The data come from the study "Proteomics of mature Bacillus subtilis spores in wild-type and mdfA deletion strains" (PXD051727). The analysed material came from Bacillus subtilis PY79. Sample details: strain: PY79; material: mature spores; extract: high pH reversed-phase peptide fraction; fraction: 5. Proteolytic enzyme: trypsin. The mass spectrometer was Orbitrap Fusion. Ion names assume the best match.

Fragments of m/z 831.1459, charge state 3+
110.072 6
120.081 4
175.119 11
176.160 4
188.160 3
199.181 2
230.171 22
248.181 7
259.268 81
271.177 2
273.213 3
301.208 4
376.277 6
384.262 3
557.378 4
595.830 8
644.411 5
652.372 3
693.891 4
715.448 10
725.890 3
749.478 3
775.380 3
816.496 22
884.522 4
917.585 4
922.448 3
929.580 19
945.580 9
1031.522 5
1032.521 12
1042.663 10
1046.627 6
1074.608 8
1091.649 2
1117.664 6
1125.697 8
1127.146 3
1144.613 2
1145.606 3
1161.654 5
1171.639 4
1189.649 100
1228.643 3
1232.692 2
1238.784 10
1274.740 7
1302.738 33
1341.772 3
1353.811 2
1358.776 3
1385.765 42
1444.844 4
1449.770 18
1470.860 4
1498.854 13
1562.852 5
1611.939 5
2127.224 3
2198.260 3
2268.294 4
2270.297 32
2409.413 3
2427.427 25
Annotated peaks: 175.119 (y1); 230.171 (intact tag); 271.177 (y2-NH3); 273.213 (a1); 301.208 (b1); 384.262 (y3-NH3); 557.378 (y5); 644.411 (y6); 715.448 (y7); 816.496 (y8); 917.585 (a5); 929.580 (y9); 945.580 (b5); 1042.663 (y10); 1125.697 (y11-CH4SO); 1161.654 (a7); 1171.639 (b7-H2O); 1189.649 (b7); 1238.784 (y12-CH4SO); 1274.740 (a8); 1302.738 (b8); 1353.811 (y13-CH4SO); 1385.765 (b9-CH4SO); 1449.770 (b9); 1498.854 (b10-CH4SO); 1562.852 (b10); 1611.939 (b11-CH4SO); 2127.224 (y18-CH4SO)
Putative peptide: (+229.16)-ATK(+229.16)GEEDLM(+15.99)IITASGVLIR (0.99)
Formula: C103[13C]8H193N25[15N]2O34S
Backbone bonds with an ion: 11 of 18
Precursor neutral mass: 2490.416 Da
Residues whose order the peaks leave open: T2-E5, E6-D7, G15-I18